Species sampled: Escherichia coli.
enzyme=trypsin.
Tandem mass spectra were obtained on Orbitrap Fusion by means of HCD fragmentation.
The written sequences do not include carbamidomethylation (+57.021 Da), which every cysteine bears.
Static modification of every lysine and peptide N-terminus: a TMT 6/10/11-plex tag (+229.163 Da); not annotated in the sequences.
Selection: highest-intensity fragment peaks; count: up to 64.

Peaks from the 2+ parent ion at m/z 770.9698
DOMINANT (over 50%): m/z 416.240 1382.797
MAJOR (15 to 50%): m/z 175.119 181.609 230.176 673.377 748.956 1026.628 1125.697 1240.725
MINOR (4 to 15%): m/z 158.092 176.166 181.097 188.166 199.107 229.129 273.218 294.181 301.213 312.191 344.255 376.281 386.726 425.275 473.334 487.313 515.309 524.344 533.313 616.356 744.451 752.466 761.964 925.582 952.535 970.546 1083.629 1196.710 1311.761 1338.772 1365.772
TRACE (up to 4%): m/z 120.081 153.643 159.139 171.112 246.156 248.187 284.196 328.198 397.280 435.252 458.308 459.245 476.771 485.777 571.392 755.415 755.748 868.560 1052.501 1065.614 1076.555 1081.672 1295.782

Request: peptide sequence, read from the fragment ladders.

For precursor m/z 770.9698 and charge 2+: neutral mass 1539.925 Da.

Beginning at water plus a proton (19.018), read the y ions from the C-terminus:
y1 175.119: +156.101 = R
y2 246.156: +71.037 = A
y4 458.308: +212.152 = a gap consistent with L/I + V
y5 571.392: +113.084 = L/I
y? 868.560: +297.168 = a gap (residues unknown)
y? 925.582: +57.022 = G
y? 1026.628: +101.046 = T
y? 1125.697: +99.069 = V
y? 1240.725: +115.028 = D
Taking the last y ion from MH+ leaves 300.21 = A with the terminal +229.16

From a start of one proton (1.007), the b ions read from the N-terminal end:
b? 416.240: +415.233 = a gap consistent with W, or A + D, or E + G, after taking off the terminal +229.16
b? 515.309: +99.069 = V
b? 616.356: +101.047 = T
b? 673.377: +57.021 = G
b? 970.546: +297.169 = a gap (residues unknown)
b? 1083.629: +113.083 = L/I
b? 1196.710: +113.081 = L/I
b? 1295.782: +99.072 = V
Last b -> MH+ - H2O (whole peptide): 227.14 = a gap consistent with A + R, or L/I + N, or Q + V

Result: ADVTG[gap 297.169]LLVAR, incomplete where a mass is shown. Any L could be I.

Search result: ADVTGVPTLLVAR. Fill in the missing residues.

VPT accounts for the 297.169 gap (calc. 297.169).
Whole peptide: calculated 1539.919 Da, measured 1539.925.

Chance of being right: 99%
Identified fragments:
416.24  b2
1125.70  y11
673.38  b5
175.12  y1
1026.63  y10
1240.73  y12
925.58  y9
515.31  b3
970.55  b8
616.36  b4
1083.63  b9
761.96  parent-H2O(2+)
425.28  int. PTLL
312.19  int. PTL
1196.71  b10
952.54  b8-H2O
181.10  int. PT-H2O
294.18  int. PTL-H2O
199.11  int. PT
487.31  a3
229.13  y2-NH3
752.47  y7-NH3
158.09  y1-NH3
524.34  int. PTLLV
1295.78  b11
171.11  int. VA
458.31  y4
246.16  y2
868.56  y8
397.28  int. LLVA
328.20  y3-NH3
1065.61  b9-H2O
284.20  int. LVA
571.39  y5